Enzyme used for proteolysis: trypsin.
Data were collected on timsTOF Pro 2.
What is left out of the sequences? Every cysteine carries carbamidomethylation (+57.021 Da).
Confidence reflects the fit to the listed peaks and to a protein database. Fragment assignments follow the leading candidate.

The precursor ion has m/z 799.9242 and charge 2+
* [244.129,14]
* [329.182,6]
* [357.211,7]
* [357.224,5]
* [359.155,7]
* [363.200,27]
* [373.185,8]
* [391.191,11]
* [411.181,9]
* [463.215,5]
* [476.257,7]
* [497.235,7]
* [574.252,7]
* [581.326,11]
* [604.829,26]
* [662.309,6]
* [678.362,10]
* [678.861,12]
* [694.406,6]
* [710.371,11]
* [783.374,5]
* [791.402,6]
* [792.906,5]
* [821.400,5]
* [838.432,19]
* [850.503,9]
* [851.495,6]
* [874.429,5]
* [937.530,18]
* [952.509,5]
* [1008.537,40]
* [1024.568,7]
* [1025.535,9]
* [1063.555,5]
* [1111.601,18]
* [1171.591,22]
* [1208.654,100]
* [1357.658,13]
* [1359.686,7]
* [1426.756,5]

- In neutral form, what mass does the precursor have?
  Subtract 1.00728 from the m/z and multiply the result by 2: 1597.834 Da.

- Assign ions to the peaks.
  {"581.326": "y5+", "694.406": "y6+ +L", "850.503": "y8+ +GV", "937.530": "y9+ +S", "1024.568": "y10+ +S", "1111.601": "y11+ +S", "1208.654": "y12+ +P", "604.829": "y12++", "678.362": "y13++ +F", "1426.756": "y14+ +A", "244.129": "b3+ +TAA", "391.191": "b4+ +F", "662.309": "b7+ +PSS", "373.185": "b4-H2O+", "363.200": "a4+", "791.402": "precursor-NH3++", "357.211": "int SGVL", "359.155": "int PSSS", "678.861": "y13++ 13C"}

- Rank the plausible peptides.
  TAAFPSSSGVLYTVAK [very strong]
Probable co-eluting peptide: ELGEYGLQAYTEVK, charge 2, m/z 800.40; its peaks: y6+ 710.371, y7+ 838.432, y9+ 1008.537, y10+ 1171.591, y12+ 1357.658